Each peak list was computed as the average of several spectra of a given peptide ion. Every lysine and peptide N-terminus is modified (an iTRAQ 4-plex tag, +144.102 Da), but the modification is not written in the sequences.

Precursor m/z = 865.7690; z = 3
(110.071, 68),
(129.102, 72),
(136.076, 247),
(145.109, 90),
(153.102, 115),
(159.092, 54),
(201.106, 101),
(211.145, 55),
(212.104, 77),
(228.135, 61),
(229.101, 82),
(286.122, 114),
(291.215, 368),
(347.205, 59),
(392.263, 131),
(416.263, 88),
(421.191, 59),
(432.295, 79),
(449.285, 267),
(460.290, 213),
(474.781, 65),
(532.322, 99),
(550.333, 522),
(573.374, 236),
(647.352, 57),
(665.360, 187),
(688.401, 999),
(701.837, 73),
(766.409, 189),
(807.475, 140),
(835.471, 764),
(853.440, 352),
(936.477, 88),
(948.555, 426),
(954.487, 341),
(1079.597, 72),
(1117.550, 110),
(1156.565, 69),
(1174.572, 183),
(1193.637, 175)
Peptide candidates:
1) TTLLDFIMGGPMGYTSTDTGTK	firm
Chemical formula: C108[13C]6H183N25[15N]2O37S2; Backbone bonds with an ion: 18 of 21
Labelled peaks:
| m/z | ion |
|---|---|
| 688.401 | b5 |
| 835.471 | b6 |
| 550.333 | y4 |
| 948.555 | b7 |
| 291.215 | y1 |
| 853.440 | y7 |
| 954.487 | y8 |
| 449.285 | y3 |
| 136.076 | imm. Y |
| 573.374 | b4 |
| 460.290 | b3 |
| 766.409 | y6 |
| 665.360 | y5 |
| 1174.572 | y10 |
| 1193.637 | b10 |
| 807.475 | a6 |
| 392.263 | y2 |
| 286.122 | GPM internal |
| 1117.550 | y9 |
| 201.106 | PM-CO internal |
| 532.322 | y4-H2O |
| 145.109 | cleaved tag |
| 936.477 | y8-H2O |
| 229.101 | PM internal |
| 432.295 | a3 |
| 212.104 | GGP internal |
| 701.837 | y12^2 |
| 1079.597 | b8 |
| 1156.565 | y10-H2O |
| 347.205 | b2 |
| 647.352 | y5-H2O |

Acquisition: Organism of origin: Plasmodium falciparum. Method used for fragmentation: HCD.